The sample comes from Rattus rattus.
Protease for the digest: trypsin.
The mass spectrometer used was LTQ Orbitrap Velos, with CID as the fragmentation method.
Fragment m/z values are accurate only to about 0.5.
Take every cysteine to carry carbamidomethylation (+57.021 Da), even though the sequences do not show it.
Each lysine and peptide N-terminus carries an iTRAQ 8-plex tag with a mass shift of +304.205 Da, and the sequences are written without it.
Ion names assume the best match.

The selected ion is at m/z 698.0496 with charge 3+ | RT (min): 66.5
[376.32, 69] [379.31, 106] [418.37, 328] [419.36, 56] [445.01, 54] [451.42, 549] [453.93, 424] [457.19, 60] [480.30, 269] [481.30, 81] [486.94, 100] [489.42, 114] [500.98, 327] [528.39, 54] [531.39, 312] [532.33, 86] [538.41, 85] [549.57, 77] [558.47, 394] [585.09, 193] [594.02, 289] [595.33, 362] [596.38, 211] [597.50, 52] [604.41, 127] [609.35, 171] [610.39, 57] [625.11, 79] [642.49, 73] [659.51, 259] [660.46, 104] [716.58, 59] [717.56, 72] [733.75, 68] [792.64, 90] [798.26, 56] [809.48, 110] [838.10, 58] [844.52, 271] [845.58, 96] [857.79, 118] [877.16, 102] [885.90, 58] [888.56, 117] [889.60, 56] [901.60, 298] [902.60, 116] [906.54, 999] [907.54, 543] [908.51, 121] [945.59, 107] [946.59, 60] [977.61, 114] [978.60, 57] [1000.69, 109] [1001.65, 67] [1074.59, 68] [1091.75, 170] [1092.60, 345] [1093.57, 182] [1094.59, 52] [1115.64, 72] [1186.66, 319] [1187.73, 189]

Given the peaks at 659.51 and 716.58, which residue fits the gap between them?
Here the gap is 57.07, a match for glycine (G) with its residue mass of 57.02.

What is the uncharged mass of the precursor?
2091.127 Da [(m/z − 1.00728) × 3].

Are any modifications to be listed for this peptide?
None.

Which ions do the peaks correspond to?
* 379.31 = y3 +GFR
* 480.30 = y4 +T
* 609.35 = y5 +E
* 809.48 = y7 +LS
* 906.54 = y8 +P
* 453.93 = y8++
* 977.61 = y9 +A
* 489.42 = y9++
* 1092.60 = y10 +D
* 625.11 = y12++ +GV
* 717.56 = y14++ +GQ
* 838.10 = y16++ +IQ
* 418.37 = b1 +I
* 531.39 = b2 +I
* 659.51 = b3 +Q
* 716.58 = b4 +G
* 844.52 = b5 +Q
* 901.60 = b6 +G
* 451.42 = b6++
* 1000.69 = b7 +V
* 500.98 = b7++
* 1115.64 = b8 +D
* 558.47 = b8++
* 1186.66 = b9 +A
* 594.02 = b9++
* 857.79 = b14++
* 1074.59 = y10-H2O
* 585.09 = b9-H2O++
* 877.16 = b15-H2O++
* 419.36 = b1 isotope
* 481.30 = y4 isotope
* 532.33 = b2 isotope
* 610.39 = y5 isotope
* 660.46 = b3 isotope
* 845.58 = b5 isotope
* 902.60 = b6 isotope
* 907.54 = y8 isotope
* 978.60 = y9 isotope
* 1001.65 = b7 isotope
* 1093.57 = y10 isotope
* 1187.73 = b9 isotope

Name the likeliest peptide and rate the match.
IIQGQGVDAPLSETGFR, 0.99

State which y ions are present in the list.
y3, y4, y5, y7, y8, y9, y10, y12, y14 and y16.

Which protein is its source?
Fructose-2,6-bisphosphatase TIGAR (Tigar, A0A0G2K8S8, Rattus norvegicus), residues 21 to 37.